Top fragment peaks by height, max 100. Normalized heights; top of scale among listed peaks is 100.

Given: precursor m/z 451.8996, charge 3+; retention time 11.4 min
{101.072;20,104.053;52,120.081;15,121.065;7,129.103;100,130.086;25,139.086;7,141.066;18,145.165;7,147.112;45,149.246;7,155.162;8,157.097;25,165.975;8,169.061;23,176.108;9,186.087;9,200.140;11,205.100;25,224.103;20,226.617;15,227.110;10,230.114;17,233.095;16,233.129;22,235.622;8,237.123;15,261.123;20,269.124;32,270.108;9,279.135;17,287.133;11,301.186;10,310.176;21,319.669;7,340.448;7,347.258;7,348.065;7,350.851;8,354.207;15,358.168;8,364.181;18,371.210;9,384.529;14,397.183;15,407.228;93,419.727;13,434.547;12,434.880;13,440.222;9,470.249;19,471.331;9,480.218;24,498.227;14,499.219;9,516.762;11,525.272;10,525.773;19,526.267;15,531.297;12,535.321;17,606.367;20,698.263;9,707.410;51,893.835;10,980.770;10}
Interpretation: QGTQTMTAKPYK
P(correct): 99%
Error: +0.8 ppm
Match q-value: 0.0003
Protein: Complement C3 isoform X1 (LOC106564830, A0A1S3L7F1)
Position in protein: 434-445
Neutral mass: 1352.677 Da
Assigned peaks: 129.103 = y1-H2O, 407.228 = y3, 104.053 = immonium M, 707.410 = y6, 147.112 = y1, 269.124 = b3-H2O, 205.100 = internal TM-CO, 130.086 = y1-NH3, 169.061 = b2-NH3, 233.129 = internal PY-CO, 310.176 = y2, 101.072 = a1, 606.367 = y5, 261.123 = internal PY, 470.249 = y8++, 525.773 = y9-NH3++, 230.114 = internal TQ, 535.321 = y4, 233.095 = internal TM, 397.183 = b4-H2O, 354.207 = y6++, 498.227 = b5-H2O, 419.727 = y7++, 200.140 = internal AK, 287.133 = b3, 301.186 = internal TAK, 525.272 = y9-H2O++, 270.108 = b3-NH3, 499.219 = b5-NH3, 186.087 = b2

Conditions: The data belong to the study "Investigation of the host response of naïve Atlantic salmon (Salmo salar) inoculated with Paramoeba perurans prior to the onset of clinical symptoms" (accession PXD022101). Origin (species): Salmo salar. The sample: material: blood serum. Proteins were cut into peptides with trypsin. The peptide ions were fragmented by HCD; the mass spectrometer was Q Exactive.